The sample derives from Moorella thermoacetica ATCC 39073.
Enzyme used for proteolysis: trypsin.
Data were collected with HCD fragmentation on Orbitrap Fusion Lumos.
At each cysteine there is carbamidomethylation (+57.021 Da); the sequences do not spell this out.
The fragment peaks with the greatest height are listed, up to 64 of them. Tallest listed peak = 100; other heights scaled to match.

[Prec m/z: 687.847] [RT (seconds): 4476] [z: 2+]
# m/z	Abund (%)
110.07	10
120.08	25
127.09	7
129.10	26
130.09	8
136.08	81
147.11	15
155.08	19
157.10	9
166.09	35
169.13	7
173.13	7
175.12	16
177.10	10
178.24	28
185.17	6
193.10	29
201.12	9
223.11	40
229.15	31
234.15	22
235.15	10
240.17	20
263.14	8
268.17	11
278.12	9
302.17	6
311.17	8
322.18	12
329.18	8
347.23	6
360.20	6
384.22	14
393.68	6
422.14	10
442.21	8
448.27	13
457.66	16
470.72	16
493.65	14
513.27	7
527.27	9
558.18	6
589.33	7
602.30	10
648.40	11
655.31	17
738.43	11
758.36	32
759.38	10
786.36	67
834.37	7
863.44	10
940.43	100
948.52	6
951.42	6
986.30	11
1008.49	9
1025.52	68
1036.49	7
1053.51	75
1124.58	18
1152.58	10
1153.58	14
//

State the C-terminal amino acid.
Phenylalanine (F).

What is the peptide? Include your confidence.
1) RPGTENMPGIVGF 99%

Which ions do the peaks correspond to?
{"120.08": "F immonium", "166.09": "y1", "223.11": "y2", "268.17": "internal PGI", "322.18": "y3", "393.68": "b7^2+", "442.21": "b8^2+", "470.72": "b9^2+", "527.27": "b10^2+", "589.33": "y6", "655.31": "b6", "758.36": "a7", "786.36": "b7", "940.43": "b9", "1025.52": "a10", "1036.49": "b10-NH3", "1053.51": "b10", "1124.58": "a11", "1152.58": "b11", "1153.58": "b11 M+1"}